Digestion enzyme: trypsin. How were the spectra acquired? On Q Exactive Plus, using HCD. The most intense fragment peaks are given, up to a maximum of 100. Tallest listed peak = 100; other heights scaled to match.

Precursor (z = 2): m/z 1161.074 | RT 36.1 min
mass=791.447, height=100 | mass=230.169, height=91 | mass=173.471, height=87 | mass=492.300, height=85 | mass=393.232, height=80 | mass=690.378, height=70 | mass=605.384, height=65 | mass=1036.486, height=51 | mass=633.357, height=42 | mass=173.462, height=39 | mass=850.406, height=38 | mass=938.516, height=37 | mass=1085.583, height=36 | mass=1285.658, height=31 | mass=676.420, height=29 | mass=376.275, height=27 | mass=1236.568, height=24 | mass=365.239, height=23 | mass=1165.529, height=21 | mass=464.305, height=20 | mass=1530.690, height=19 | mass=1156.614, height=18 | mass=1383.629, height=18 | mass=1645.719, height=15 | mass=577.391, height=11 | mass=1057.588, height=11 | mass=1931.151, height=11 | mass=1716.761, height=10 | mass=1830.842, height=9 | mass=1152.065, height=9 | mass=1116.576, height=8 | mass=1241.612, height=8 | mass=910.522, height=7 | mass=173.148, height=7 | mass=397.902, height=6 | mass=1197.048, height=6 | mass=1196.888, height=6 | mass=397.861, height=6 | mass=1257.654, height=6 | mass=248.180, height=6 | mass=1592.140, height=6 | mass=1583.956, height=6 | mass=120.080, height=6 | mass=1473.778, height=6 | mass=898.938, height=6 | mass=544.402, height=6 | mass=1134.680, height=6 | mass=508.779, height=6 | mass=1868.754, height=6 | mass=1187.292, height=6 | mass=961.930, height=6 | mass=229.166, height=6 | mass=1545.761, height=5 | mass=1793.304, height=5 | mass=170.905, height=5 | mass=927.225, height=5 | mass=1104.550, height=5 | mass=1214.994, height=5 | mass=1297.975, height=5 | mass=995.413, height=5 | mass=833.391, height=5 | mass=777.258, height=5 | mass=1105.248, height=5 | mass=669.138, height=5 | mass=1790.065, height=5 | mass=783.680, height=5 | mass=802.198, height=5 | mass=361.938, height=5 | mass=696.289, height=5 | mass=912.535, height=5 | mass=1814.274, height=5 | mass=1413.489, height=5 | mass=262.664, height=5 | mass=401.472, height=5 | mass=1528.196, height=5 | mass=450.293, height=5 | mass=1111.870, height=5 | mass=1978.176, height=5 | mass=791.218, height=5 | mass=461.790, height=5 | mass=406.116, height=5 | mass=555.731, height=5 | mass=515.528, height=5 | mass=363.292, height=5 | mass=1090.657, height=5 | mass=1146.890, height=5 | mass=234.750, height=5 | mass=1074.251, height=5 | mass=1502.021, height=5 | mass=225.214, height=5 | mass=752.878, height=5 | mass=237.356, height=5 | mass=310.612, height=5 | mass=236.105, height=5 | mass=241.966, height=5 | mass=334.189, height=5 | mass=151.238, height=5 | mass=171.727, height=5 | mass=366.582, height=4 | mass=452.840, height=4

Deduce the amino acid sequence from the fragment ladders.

Precursor record: m/z 1161.074 | charge 2+ | neutral mass 2320.133 Da.

y series, read from the C-terminus, beginning at water plus a proton (19.018):
y1 376.275: +357.257 = K(+229.16)
y3 633.357: +257.082 = possibly C(+57.02) + P, or E + Q
y4 690.378: +57.021 = G
y5 850.406: +160.028 = C(+57.02)
y6 1036.486: +186.080 = W
y7 1165.529: +129.043 = E
y8 1236.568: +71.039 = A
y9 1383.629: +147.061 = F
y10 1530.690: +147.061 = F
y11 1645.719: +115.029 = D
y12 1716.761: +71.042 = A
The whole peptide (MH+) lies 604.38 above the last y ion, matching a gap, not read here

From a start of one proton (1.007), the b ions read from the N-terminal end:
b1 393.232: +392.225 = Y with the terminal +229.16
b2 492.300: +99.068 = V
b3 605.384: +113.084 = L/I
b4 676.420: +71.036 = A
b5 791.447: +115.027 = D
b6 938.516: +147.069 = F
b7 1085.583: +147.067 = F
b8 1156.614: +71.031 = A
b9 1285.658: +129.044 = E

What the steps support is [TMT6plex]-YVLADFFAEWC[Carbamidomethyl]G(257.082 Da)K[TMT6plex]; they leave the rest open. L = Leu or Ile.

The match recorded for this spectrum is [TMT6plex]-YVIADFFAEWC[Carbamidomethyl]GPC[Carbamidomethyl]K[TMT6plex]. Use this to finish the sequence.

- PC[Carbamidomethyl]: calculated 257.083, observed 257.082
Whole peptide: calculated 2320.143 Da, measured 2320.133.

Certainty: 99%
Marked peaks: imm(F) 120.080; cleaved tag 230.169; a1 365.239; y1 376.275; b1 393.232; a2 464.305; b2 492.300; a3 577.391; b3 605.384; y3 633.357; b4 676.420; y4 690.378; b5 791.447; y5 850.406; a6 910.522; b6 938.516; y6 1036.486; a7 1057.588; b7 1085.583; precursor-H2O++ 1152.065; b8 1156.614; y7 1165.529; y8 1236.568; b9 1285.658; y9 1383.629; y10 1530.690; y11 1645.719; y12 1716.761